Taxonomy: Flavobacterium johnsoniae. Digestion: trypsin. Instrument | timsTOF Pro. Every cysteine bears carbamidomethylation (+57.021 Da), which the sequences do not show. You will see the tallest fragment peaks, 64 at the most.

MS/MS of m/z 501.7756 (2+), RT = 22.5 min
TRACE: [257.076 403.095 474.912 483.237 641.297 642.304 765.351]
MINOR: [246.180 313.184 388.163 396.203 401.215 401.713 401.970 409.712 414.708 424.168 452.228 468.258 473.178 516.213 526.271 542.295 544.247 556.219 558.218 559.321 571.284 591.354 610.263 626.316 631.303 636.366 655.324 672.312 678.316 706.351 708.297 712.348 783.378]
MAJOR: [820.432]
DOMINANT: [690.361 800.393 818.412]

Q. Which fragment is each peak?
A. 246.180 y2 | 313.184 b3 | 388.163 internal-QMQ | 409.712 y7(2+) | 542.295 y5-NH3 | 559.321 y5 | 690.361 y6 | 818.412 y7

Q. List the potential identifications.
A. ALQMQNAVK (confident)

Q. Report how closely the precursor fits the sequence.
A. Calculated m/z: 501.7737; error: +3.8 ppm.

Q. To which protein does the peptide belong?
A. Endonuclease/exonuclease/phosphatase (Fjoh_0074, A5FNW0), residues 759 to 767.